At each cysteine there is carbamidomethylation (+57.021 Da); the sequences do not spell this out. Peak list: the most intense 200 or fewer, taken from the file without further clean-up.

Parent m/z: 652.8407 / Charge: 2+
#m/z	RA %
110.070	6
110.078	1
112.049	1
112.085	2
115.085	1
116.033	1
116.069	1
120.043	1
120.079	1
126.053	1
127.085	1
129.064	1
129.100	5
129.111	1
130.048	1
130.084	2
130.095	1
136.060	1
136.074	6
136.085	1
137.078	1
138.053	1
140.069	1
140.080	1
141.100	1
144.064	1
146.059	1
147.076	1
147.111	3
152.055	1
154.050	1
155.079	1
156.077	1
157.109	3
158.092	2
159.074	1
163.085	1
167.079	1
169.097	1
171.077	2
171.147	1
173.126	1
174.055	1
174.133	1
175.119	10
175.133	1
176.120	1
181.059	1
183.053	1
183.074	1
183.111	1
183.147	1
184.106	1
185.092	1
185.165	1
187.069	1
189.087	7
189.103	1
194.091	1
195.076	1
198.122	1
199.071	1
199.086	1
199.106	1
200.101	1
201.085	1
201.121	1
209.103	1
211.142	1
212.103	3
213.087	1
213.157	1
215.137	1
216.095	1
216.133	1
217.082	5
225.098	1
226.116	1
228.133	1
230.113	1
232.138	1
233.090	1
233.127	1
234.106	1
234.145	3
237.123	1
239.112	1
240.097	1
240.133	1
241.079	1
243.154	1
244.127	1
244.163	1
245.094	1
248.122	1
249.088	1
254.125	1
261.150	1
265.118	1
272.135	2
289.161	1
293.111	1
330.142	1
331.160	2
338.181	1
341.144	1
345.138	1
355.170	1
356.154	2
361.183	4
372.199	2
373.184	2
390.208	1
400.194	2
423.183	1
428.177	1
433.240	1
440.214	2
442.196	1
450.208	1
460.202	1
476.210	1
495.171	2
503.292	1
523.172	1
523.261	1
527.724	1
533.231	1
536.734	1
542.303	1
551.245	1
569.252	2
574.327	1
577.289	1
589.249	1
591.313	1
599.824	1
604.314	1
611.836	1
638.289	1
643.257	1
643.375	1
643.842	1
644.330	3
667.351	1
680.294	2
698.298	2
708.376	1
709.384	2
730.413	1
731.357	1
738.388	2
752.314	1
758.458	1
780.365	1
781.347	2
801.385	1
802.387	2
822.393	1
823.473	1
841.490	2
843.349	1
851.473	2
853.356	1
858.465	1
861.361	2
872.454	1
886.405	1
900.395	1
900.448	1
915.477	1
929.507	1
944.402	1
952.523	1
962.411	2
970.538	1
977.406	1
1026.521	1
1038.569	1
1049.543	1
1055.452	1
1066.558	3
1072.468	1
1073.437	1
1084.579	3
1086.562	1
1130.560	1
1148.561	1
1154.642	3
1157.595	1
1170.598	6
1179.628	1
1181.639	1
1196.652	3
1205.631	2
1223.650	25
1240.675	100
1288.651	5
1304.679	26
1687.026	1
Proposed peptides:
1) RNEM[Oxidation]LAAITNR (0.45)
2) RNEM[Oxidation]LAALTNR (0.35)
3) something else (0.20)
Precursor neutral mass: 1303.667 Da
Fragment assignments (best match):
| m/z | ion |
|---|---|
| 112.085 | R-NH3 immonium |
| 129.111 | a1 |
| 157.109 | y1-H2O |
| 158.092 | y1-NH3 |
| 175.119 | y1 |
| 176.120 | y1 13C |
| 243.154 | a2 |
| 254.125 | b2-NH3 |
| 272.135 | y2-NH3 |
| 289.161 | y2 |
| 372.199 | a3 |
| 373.184 | y3-NH3 |
| 390.208 | y3 |
| 400.194 | b3 |
| 503.292 | y4 |
| 574.327 | y5 |
| 643.842 | precursor-H2O++ |
| 644.330 | precursor-NH3++ |
| 667.351 | b6-CH4SO |
| 731.357 | b6 |
| 738.388 | b7-CH4SO |
| 758.458 | y7 |
| 802.387 | b7 |
| 841.490 | y8-CH4SO |
| 851.473 | b8-CH4SO |
| 915.477 | b8 |
| 952.523 | b9-CH4SO |
| 970.538 | y9-CH4SO |
| 1066.558 | b10-CH4SO |
| 1084.579 | y10-CH4SO |
| 1130.560 | b10 |
| 1148.561 | y10 |
| 1304.679 | precursor |

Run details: Organisms in this study: Spodoptera frugiperda and Trichoplusia ni. Sample details: strain: Sf21; material: cells; extract: tryptic peptides, high pH reversed-phase prefractionated; method: MaxQuant Andromeda peak list, HCD FTMS. Protease used: trypsin. Where isotope peaks gave a fragment's charge, it was converted to its singly charged m/z.